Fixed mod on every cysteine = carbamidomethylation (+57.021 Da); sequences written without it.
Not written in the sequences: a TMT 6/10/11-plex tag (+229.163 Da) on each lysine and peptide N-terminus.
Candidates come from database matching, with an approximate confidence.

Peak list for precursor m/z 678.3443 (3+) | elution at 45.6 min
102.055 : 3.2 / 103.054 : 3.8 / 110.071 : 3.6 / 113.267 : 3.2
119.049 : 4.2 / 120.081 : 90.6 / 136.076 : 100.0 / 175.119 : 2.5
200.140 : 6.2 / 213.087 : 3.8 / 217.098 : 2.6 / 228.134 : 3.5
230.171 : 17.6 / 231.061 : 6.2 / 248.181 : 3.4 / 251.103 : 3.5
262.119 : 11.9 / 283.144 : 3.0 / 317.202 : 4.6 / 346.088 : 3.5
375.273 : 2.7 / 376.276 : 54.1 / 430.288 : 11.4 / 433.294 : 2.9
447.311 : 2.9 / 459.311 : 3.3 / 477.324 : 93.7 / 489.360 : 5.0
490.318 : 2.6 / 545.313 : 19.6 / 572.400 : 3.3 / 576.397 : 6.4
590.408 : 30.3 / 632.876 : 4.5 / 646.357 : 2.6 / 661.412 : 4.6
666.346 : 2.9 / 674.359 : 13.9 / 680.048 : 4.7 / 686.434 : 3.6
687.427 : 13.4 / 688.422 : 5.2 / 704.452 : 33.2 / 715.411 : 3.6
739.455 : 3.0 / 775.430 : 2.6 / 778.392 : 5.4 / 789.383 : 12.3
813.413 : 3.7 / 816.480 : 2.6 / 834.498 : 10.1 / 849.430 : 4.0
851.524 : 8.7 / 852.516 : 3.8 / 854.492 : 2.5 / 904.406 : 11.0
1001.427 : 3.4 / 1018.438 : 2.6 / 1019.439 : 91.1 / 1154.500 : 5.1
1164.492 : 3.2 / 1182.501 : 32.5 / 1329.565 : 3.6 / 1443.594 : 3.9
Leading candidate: SIDEDDDYFNLTK
Certainty: secure, 99%
Alternatives: none
Error: +3.3 ppm
Backbone bonds with an ion: 12 of 12
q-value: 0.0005
Source protein: Serine/threonine-protein phosphatase CPPED1 (Cpped1, Q66H71)
Residues: 212-224
Protein's organism: Rattus norvegicus
Neutral mass: 2032.011 Da
Residues the ladder does not order: none
Ion assignments:
  102.055 imm E
  120.081 imm F
  136.076 imm Y
  200.140 internal-NL-CO
  228.134 internal-NL
  230.171 intact tag
  231.061 internal-DD
  262.119 internal-FN
  317.202 b1+
  346.088 internal-DDD
  376.276 y1+
  430.288 b2+
  459.311 y2-H2O+
  477.324 y2+
  545.313 b3+
  572.400 y3-H2O+
  590.408 y3+
  646.357 a4+
  674.359 b4+
  686.434 y4-H2O+
  687.427 y4-NH3+
  704.452 y4+
  789.383 b5+
  834.498 y5-NH3+
  851.524 y5+
  904.406 b6+
  1001.427 b7-H2O+
  1019.439 b7+
  1154.500 a8+
  1164.492 b8-H2O+
  1182.501 b8+
  1329.565 b9+

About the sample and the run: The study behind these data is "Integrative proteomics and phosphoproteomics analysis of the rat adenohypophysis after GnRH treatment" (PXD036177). organism=Rattus norvegicus. The sample: material: adenohypophysis; multiplexed conditions: negative control and GnRH (gonadorelin) treated. The peptides result from digestion with trypsin. The instrument was Q Exactive HF, and the fragmentation method was HCD.